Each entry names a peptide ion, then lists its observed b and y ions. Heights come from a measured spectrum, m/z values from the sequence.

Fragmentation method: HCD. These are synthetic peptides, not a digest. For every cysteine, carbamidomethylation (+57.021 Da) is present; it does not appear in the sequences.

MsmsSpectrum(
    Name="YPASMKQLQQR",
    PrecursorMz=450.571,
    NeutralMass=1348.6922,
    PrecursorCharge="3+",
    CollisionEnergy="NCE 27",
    masses=np.array([175.119, 261.123, 303.178, 332.160, 400.741, 431.236, 466.261, 509.777, 544.320, 545.295, 593.822, 672.379, 678.328, 800.474, 931.514, 1018.546]),
    heights=np.array([4, 9, 7, 3, 9, 12, 6, 42, 19, 90, 100, 19, 3, 6, 1, 1]),
    label=["y(1)", "b(2)", "y(2)", "b(3)", "y(6)++", "y(3)", "y(7)++", "y(8)++", "y(4)", "y(9)++", "y(10)++", "y(5)", "b(6)", "y(6)", "y(7)", "y(8)"]
)

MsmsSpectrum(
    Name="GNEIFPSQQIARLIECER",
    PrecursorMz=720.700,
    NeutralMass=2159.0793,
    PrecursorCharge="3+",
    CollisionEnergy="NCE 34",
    masses=np.array([172.072, 175.119, 301.114, 414.198, 464.192, 580.316, 593.235, 644.346, 706.319, 708.375, 751.891, 800.417, 819.403, 873.951, 930.493, 995.015]),
    heights=np.array([22, 9, 31, 4, 5, 2, 2, 2, 2, 3, 8, 100, 2, 78, 20, 6]),
    label=["b(2)", "y(1)", "b(3)", "b(4)", "y(3)", "y(9)++", "y(4)", "y(10)++", "y(5)", "y(11)++", "y(12)++", "y(13)++", "y(6)", "y(14)++", "y(15)++", "y(16)++"]
)

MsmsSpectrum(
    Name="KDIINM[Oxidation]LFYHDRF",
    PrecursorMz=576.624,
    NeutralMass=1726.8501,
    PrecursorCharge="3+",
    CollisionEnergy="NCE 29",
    masses=np.array([166.086, 244.129, 287.640, 292.674, 322.187, 357.213, 366.191, 369.172, 422.733, 437.214, 442.706, 470.297, 496.268, 499.248, 572.766, 574.273, 584.340, 629.787, 686.329, 703.842, 731.376, 737.337, 742.871, 800.385, 844.460, 884.405, 991.528, 997.489, 1258.567]),
    heights=np.array([46, 15, 27, 7, 18, 18, 54, 24, 7, 27, 19, 7, 4, 10, 9, 63, 21, 29, 45, 4, 29, 96, 49, 100, 24, 72, 13, 15, 6]),
    label=["y(1)", "b(2)", "y(4)++", "b(5)++", "y(2)", "b(3)", "b(6)++", "y(5)++", "b(7)++", "y(3)", "y(6)++", "b(4)", "b(8)++", "y(7)++", "y(8)++", "y(4)", "b(5)", "y(9)++", "y(10)++", "b(11)++", "b(6)", "y(5)", "y(11)++", "y(12)++", "b(7)", "y(6)", "b(8)", "y(7)", "y(9)"]
)

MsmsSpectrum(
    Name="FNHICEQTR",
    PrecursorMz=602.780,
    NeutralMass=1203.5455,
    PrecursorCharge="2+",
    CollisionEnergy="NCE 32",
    masses=np.array([175.119, 262.119, 276.167, 399.178, 404.225, 472.224, 529.246, 533.268, 672.292, 693.298, 801.335, 806.383, 943.441, 1057.484]),
    heights=np.array([7, 5, 4, 41, 8, 87, 21, 10, 1, 100, 1, 72, 23, 1]),
    label=["y(1)", "b(2)", "y(2)", "b(3)", "y(3)", "y(7)++", "y(8)++", "y(4)", "b(5)", "y(5)", "b(6)", "y(6)", "y(7)", "y(8)"]
)

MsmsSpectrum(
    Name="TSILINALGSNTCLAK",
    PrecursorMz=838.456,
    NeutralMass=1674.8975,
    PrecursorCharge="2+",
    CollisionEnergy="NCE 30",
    masses=np.array([147.113, 189.087, 218.150, 302.171, 331.234, 415.255, 491.265, 528.339, 592.312, 642.382, 706.355, 713.419, 793.387, 850.409, 963.493, 1034.530, 1148.573, 1261.657, 1374.741]),
    heights=np.array([7, 9, 9, 60, 5, 50, 10, 10, 8, 2, 10, 12, 18, 100, 54, 36, 95, 38, 12]),
    label=["y(1)", "b(2)", "y(2)", "b(3)", "y(3)", "b(4)", "y(4)", "b(5)", "y(5)", "b(6)", "y(6)", "b(7)", "y(7)", "y(8)", "y(9)", "y(10)", "y(11)", "y(12)", "y(13)"]
)

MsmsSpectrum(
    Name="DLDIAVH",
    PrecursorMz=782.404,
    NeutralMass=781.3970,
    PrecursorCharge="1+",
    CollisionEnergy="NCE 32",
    masses=np.array([156.077, 229.118, 255.145, 326.182, 344.145, 439.266, 457.229, 528.266, 554.293, 627.335, 667.377]),
    heights=np.array([100, 20, 48, 29, 78, 13, 43, 54, 4, 10, 3]),
    label=["y(1)", "b(2)", "y(2)", "y(3)", "b(3)", "y(4)", "b(4)", "b(5)", "y(5)", "b(6)", "y(6)"]
)

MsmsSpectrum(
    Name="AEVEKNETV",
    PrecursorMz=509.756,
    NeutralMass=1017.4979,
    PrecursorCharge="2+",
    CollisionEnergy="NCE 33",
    masses=np.array([118.086, 201.087, 219.134, 300.155, 409.716, 429.198, 462.219, 474.238, 590.314, 671.336, 719.357, 800.378, 818.425, 901.426, 947.468]),
    heights=np.array([20, 100, 18, 9, 3, 5, 3, 2, 29, 6, 34, 18, 39, 4, 1]),
    label=["y(1)", "b(2)", "y(2)", "b(3)", "y(7)++", "b(4)", "y(4)", "y(8)++", "y(5)", "b(6)", "y(6)", "b(7)", "y(7)", "b(8)", "y(8)"]
)

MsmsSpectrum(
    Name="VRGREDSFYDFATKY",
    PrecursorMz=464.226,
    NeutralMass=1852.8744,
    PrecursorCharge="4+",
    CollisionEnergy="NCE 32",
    masses=np.array([182.081, 241.634, 299.675, 310.176, 315.168, 357.188, 400.704, 411.224, 474.238, 482.261, 555.770, 613.283, 629.329, 686.818, 744.356]),
    heights=np.array([7, 2, 1, 15, 3, 19, 16, 16, 49, 21, 22, 100, 5, 5, 2]),
    label=["y(1)", "y(4)++", "b(5)++", "y(2)", "y(5)++", "b(6)++", "b(7)++", "y(3)", "b(8)++", "y(4)", "b(9)++", "b(10)++", "y(5)", "b(11)++", "y(6)"]
)

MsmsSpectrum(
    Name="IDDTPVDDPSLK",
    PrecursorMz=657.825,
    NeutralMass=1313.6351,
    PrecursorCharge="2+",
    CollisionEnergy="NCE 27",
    masses=np.array([147.113, 229.118, 260.197, 344.145, 435.732, 444.282, 445.193, 486.256, 559.309, 641.314, 674.336, 773.404, 870.457, 971.504, 1086.531, 1201.558]),
    heights=np.array([2, 22, 1, 21, 23, 39, 32, 5, 6, 1, 9, 6, 100, 8, 17, 12]),
    label=["y(1)", "b(2)", "y(2)", "b(3)", "y(8)++", "y(4)", "b(4)", "y(9)++", "y(5)", "b(6)", "y(6)", "y(7)", "y(8)", "y(9)", "y(10)", "y(11)"]
)

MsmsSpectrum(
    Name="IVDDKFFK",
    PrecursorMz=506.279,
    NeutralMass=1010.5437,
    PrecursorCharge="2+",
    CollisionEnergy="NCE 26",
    masses=np.array([147.113, 213.160, 294.181, 328.187, 342.689, 400.203, 441.250, 443.214, 449.737, 569.345, 684.372, 718.377, 799.398, 865.445, 898.467]),
    heights=np.array([4, 23, 2, 2, 2, 4, 9, 2, 26, 6, 7, 2, 100, 5, 39]),
    label=["y(1)", "b(2)", "y(2)", "b(3)", "y(5)++", "y(6)++", "y(3)", "b(4)", "y(7)++", "y(4)", "y(5)", "b(6)", "y(6)", "b(7)", "y(7)"]
)